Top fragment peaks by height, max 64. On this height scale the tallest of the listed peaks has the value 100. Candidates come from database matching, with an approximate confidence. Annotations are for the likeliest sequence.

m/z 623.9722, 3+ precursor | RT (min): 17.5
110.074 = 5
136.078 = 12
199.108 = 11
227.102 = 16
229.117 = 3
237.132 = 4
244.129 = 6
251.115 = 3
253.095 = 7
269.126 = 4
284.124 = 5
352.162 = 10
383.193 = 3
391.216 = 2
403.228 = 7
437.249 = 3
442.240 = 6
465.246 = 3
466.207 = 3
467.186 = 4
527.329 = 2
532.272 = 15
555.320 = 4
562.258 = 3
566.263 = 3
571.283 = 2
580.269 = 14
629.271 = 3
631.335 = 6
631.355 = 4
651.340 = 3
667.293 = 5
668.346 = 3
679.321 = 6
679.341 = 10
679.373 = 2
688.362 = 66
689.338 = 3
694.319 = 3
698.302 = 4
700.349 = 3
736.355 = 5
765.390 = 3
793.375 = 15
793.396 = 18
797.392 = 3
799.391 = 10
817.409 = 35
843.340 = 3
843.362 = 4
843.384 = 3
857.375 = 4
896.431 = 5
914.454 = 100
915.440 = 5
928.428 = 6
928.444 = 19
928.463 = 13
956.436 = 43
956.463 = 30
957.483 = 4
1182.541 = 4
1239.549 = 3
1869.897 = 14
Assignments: 110.074: imm. H; 136.078: imm. Y; 199.108: internal PE-CO; 227.102: internal PE; 229.117: b2; 237.132: internal VH; 284.124: internal PEG; 352.162: internal DVH; 383.193: internal PEGV; 403.228: y3; 437.249: a4; 442.240: internal GVER; 465.246: b4; 467.186: internal DVHD; 532.272: y4; 562.258: b5-H2O; 580.269: b5; 631.335: y5; 651.340: a6; 679.341: b6; 688.362: y6; 694.319: y13-H2O++; 736.355: b7; 765.390: a8; 793.375: b8; 799.391: y7-H2O; 817.409: y7; 896.431: y8-H2O; 914.454: y8; 928.444: a9; 956.436: b9; 1182.541: b11; 1239.549: b12; 1869.897: parent
Best match: IDVHDVGGYPEGVERID
Assignment confidence: 0.99
Mods: none
Formula: C81H124N22O29
Calculated mass: 1868.8905 Da
Precursor error: +2.3 ppm
Matched intensity: 74%
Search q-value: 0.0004
Organism: Homo sapiens
Precursor neutral mass: 1868.895 Da

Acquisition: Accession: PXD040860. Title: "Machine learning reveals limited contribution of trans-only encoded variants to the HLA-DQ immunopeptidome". Sample source (organism): Homo sapiens. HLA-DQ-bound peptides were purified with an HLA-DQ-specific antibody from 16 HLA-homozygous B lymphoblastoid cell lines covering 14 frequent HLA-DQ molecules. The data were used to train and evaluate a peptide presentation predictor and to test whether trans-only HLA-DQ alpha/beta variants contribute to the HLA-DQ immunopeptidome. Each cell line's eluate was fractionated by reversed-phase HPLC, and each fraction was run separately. Sample conditions: run type: fraction series; strain: IHW09090; material: HLA-homozygous B lymphoblastoid cells; medium: RPMI with 15% fetal bovine serum and sodium pyruvate; extract: HLA-DQ-bound peptides (SPVL3 antibody affinity eluate); fraction: RP-HPLC fraction 20. These are peptides measured without any protease digest. Spectrometer: TripleTOF 5600.